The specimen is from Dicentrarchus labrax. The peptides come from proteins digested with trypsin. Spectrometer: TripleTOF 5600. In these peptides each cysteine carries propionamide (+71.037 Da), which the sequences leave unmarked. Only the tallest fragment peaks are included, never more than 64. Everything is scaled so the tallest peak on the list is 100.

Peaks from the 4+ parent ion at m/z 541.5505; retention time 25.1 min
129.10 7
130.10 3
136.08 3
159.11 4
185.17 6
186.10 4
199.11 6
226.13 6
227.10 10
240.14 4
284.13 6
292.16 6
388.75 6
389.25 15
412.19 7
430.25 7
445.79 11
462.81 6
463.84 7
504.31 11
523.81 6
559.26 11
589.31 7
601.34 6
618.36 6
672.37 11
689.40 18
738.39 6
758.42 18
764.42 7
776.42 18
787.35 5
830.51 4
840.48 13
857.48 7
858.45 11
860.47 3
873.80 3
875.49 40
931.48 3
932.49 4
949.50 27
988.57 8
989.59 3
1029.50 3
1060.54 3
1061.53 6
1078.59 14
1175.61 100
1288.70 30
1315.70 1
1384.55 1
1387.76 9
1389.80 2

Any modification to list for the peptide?
No modification to report.

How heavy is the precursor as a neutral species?
Multiplying (m/z − 1.00728) by 4 gives a neutral mass of 2162.173 Da.

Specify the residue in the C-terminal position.
Lysine, i.e. K.

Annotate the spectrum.
imm(Y): 136.08
b2+: 292.16
y3+: 389.25
b5-NH3+: 601.34
b5+: 618.36
b6-NH3+: 672.37
b6+: 689.40
b7-H2O+: 758.42
y6+: 764.42
b7+: 776.42
b8-H2O+: 857.48
b8+: 875.49
y8-NH3+: 932.49
y8+: 949.50
b9+: 988.57
y9-H2O+: 1060.54
y9-NH3+: 1061.53
y10+: 1175.61
y11+: 1288.70
y12+: 1387.76

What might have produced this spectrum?
YKVLNASVIPEGQFIDNKK
Confidence in the match: 0.98

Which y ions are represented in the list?
y3, y6, y8, y10, y11 and y12.

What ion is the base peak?
m/z 1175.61 corresponds to y10+, i.e. the last 10 residues (PEGQFIDNKK), charge 1+.